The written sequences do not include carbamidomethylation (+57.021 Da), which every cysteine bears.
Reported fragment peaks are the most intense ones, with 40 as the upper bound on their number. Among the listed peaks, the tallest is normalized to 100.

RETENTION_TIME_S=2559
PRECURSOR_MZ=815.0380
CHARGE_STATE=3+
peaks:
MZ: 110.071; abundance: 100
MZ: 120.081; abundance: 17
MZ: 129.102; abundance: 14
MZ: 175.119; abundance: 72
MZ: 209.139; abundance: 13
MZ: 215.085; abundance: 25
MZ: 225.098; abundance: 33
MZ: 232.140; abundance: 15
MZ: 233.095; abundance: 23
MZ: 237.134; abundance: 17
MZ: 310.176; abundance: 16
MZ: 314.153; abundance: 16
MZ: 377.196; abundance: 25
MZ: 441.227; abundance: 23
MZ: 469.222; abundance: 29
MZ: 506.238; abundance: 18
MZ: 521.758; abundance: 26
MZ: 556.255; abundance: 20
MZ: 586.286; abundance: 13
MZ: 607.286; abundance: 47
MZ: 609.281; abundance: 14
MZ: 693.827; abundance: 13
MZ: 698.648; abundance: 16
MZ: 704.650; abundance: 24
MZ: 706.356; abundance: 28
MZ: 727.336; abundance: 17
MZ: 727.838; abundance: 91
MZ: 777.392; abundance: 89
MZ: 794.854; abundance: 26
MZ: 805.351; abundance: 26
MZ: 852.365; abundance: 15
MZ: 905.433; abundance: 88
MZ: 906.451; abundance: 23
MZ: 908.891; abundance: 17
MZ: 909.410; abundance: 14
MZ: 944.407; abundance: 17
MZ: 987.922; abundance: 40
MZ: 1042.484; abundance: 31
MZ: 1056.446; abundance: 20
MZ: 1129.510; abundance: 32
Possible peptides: {"MTVHSALDSDEQSHQAVTEAMR": 0.99}
Modifications: none | Elemental formula: C98H159N31O38S2 | Calculated monoisotopic mass: 2442.0904 Da | Explained intensity: 56% | Species: Homo sapiens | Precursor neutral mass: 2442.092 Da | Residues whose order the peaks leave open: M1-T2, A6-L7, S9-D10, E11-S13, H14-Q15, A20-M21
Peak assignments:
110.071 → imm. H
175.119 → y1
209.139 → internal VH-28
215.085 → b2-18
225.098 → internal HS
233.095 → b2
237.134 → internal VH
377.196 → y3
441.227 → a4
469.222 → b4
506.238 → y4
521.758 → y9(2+)
556.255 → b5
607.286 → y5
609.281 → b6-18
693.827 → y12(2+)
704.650 → y19(3+)
706.356 → y6
777.392 → y7
794.854 → y14(2+)
852.365 → y15(2+)

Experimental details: This sample is of Homo sapiens origin. Fragmentation by HCD.